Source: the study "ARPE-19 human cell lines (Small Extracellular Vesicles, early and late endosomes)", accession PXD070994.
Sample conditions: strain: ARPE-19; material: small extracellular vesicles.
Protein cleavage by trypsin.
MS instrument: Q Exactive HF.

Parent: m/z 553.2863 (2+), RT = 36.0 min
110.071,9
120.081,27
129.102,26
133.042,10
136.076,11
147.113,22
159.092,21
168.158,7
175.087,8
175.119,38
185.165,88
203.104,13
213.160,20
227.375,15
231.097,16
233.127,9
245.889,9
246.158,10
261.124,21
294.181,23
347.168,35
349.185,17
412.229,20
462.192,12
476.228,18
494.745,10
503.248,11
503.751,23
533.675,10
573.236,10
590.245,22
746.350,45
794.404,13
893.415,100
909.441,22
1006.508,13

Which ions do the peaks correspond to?
- immonium F, 120.08
- y1, 175.12
- a2, 185.17
- b2, 213.16
- y3, 347.17
- y4, 462.19
- y9-H2O 2+, 494.75
- y9 2+, 503.75
- y5-NH3, 573.24
- y5, 590.25
- y7, 746.35
- y8, 893.42
- y9, 1006.51

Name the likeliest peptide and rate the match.
1. VIFGVQDGDR | 99%

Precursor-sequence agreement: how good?
The calculated m/z equals 553.2855; accordingly, the error equals +1.5 ppm.

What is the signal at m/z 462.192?
m/z 462.192 = y4; the last 4 residues (DGDR), charge 1+.

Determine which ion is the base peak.
m/z 893.415 is assigned as y8, that is, the last 8 residues (FGVQDGDR), charge 1+.

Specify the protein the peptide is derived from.
Complement C3 (C3, Q2UVX4, Bos taurus), residues 270 to 279.